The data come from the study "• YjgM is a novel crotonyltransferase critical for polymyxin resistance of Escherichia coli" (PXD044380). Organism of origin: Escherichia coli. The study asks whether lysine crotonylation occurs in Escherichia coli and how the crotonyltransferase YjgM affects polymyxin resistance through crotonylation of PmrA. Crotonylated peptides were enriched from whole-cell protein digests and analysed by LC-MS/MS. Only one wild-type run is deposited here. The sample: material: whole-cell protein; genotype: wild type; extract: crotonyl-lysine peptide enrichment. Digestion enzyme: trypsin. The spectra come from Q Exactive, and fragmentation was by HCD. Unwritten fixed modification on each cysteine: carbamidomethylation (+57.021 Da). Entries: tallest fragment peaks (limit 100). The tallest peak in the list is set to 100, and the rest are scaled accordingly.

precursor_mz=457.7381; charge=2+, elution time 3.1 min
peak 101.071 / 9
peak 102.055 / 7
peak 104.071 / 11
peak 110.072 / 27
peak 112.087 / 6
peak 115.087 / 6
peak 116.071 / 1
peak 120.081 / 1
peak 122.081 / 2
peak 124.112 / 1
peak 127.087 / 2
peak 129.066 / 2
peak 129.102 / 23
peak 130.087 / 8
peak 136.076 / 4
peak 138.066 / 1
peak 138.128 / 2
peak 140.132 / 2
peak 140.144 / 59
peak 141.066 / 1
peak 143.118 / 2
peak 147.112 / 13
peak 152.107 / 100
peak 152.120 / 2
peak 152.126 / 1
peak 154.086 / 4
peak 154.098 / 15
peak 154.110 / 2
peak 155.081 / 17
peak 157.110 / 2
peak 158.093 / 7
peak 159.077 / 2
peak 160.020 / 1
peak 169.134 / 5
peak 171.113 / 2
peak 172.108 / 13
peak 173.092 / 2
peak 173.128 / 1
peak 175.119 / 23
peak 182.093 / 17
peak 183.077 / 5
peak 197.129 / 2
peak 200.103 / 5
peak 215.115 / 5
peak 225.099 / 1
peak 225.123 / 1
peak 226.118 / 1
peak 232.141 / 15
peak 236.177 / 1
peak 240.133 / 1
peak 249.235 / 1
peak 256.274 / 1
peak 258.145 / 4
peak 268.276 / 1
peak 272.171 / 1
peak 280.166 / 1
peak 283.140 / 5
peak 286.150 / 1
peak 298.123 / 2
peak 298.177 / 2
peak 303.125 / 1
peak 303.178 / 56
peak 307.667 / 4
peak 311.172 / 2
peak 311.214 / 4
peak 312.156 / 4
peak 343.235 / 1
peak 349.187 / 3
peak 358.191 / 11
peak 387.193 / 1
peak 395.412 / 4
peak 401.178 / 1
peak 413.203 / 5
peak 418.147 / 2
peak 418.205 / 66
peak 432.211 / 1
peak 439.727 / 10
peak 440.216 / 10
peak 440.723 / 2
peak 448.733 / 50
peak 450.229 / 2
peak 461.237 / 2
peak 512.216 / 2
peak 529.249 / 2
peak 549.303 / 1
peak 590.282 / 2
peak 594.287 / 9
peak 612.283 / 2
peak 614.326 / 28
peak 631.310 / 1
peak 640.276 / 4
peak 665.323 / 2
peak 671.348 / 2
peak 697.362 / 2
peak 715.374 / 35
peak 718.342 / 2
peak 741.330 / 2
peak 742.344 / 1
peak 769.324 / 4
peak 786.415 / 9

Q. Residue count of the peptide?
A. 8 residues in total.

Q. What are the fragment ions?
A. 418.205 (y4), 303.178 (y3), 448.733 (parent-H2O²⁺), 715.374 (y6), 614.326 (y5), 175.119 (y1), 155.081 (internal-AT-H2O), 182.093 (b2-H2O), 232.141 (y2), 172.108 (a2), 358.191 (y6²⁺), 440.216 (internal-K(+68.03)DAG), 786.415 (y7), 594.287 (b5-H2O), 101.071 (a1), 158.093 (y1-NH3), 112.087 (immonium R-NH3), 215.115 (y2-NH3), 183.077 (b2-NH3), 413.203 (internal-TK(+68.03)D), 200.103 (b2), 283.140 (b3-H2O), 307.667 (y5²⁺), 312.156 (internal-K(+68.03)D), 349.187 (y6-H2O²⁺), 298.177 (internal-TK(+68.03)), 173.092 (internal-AT), 129.066 (internal-AG), 697.362 (y6-H2O), 665.323 (b6-H2O), 157.110 (y1-H2O), 401.178 (y4-NH3), 286.150 (y3-NH3), 240.133 (b4-H2O²⁺), 280.166 (internal-TK(+68.03)-H2O)

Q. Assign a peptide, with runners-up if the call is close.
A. QATK(+68.03)DAGR
ID confidence: 99%

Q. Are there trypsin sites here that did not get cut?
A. Zero missed sites.